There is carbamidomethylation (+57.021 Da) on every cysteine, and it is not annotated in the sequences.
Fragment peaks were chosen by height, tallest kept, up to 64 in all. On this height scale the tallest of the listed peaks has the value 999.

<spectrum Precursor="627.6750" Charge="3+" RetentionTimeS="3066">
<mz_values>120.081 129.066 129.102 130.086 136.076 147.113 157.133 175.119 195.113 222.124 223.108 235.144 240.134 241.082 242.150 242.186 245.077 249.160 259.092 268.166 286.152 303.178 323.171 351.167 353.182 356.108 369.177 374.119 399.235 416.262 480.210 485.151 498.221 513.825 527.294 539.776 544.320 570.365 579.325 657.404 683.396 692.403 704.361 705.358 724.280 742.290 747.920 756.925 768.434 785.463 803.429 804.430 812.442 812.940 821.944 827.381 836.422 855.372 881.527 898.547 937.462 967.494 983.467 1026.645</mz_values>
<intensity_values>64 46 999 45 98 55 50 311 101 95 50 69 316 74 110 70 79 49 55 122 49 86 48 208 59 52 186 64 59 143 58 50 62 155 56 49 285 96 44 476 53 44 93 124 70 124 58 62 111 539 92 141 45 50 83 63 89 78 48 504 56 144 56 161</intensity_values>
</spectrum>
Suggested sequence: [Gln->pyro-Glu]-QKEEEDLKLQLQLQR (confidence 0.99)
Modified residues: cyclisation to pyroglutamate on the N-terminus | Molecular formula: C81H137N23O28 | Theoretical neutral mass: 1880.0003 Da | Intensity explained: 66% | Cleavages seen: 12 of 14 | Taxon: Homo sapiens | Measured neutral mass: 1880.003 Da | Order taken from the database: Q1-K2, E5-D6
Fragment annotation: {"y1": 175.119, "y2": 303.178, "y3": 416.262, "y4": 544.320, "y5": 657.404, "y6": 785.463, "y7": 898.547, "y8": 1026.645, "y8^2": 513.825, "y9^2": 570.365, "y11^2": 692.403, "y12^2": 756.925, "b2": 240.134, "b3": 369.177, "b4": 498.221, "b6": 742.290, "b7": 855.372, "b8": 983.467, "y2-NH3": 286.152, "y3-NH3": 399.235, "y4-NH3": 527.294, "y6-NH3": 768.434, "y7-NH3": 881.527, "y11-H2O^2": 683.396, "y12-H2O^2": 747.920, "y13-H2O^2": 812.442, "b2-H2O": 222.124, "b2-NH3": 223.108, "b3-H2O": 351.167, "b4-H2O": 480.210, "b6-H2O": 724.280, "b9-H2O^2": 539.776, "a7": 827.381, "EE-H2O internal": 241.082, "LQ internal": 242.150, "LK internal": 242.186, "ED internal": 245.077, "EE internal": 259.092, "EED-H2O internal": 356.108, "EED internal": 374.119, "y13-H2O^2+i": 812.940}

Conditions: Taxon: Homo sapiens. The peptides result from digestion with trypsin. Precursor fragmentation: HCD.